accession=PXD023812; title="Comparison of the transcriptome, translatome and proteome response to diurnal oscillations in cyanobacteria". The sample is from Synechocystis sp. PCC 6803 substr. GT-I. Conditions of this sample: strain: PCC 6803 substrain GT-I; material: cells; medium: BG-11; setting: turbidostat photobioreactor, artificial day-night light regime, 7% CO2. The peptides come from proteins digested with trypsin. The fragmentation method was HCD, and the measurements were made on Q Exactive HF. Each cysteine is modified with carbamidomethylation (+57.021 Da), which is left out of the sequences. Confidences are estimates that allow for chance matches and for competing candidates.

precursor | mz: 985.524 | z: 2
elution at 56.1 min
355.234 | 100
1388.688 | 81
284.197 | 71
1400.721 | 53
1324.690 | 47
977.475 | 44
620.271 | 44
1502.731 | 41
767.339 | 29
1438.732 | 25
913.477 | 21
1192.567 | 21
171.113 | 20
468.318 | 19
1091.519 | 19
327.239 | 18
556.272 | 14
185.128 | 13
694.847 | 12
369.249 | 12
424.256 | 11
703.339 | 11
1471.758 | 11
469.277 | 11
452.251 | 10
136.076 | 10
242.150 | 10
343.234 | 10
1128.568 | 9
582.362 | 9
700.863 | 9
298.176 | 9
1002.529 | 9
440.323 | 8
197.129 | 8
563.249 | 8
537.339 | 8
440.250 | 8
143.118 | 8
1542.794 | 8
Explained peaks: y5 at 563.25, y6 at 620.27, y7 at 767.34, y9 at 977.48, y10 at 1091.52, y11 at 1192.57, y13 at 1388.69, y13²⁺ at 694.85, y14 at 1502.73, b2 at 171.11, b3 at 284.20, b4 at 355.23, b5 at 468.32, b6 at 582.36, y6-CH4SO at 556.27, y7-CH4SO at 703.34, y9-CH4SO at 913.48, y11-CH4SO at 1128.57, y13-CH4SO at 1324.69, y14-CH4SO at 1438.73, a2 at 143.12, a4 at 327.24, a5 at 440.32, int. LA at 185.13, int. PV at 197.13, int. PVT at 298.18, int. INPV at 424.26
Likeliest peptide: AVLAINPVTNPIFGPDGM(+15.99)K (confident, 99%)
Theoretical neutral mass: 1969.0343 Da
Bonds covered: 11 of 18
Protein's organism: Synechocystis sp.
Neutral mass: 1969.033 Da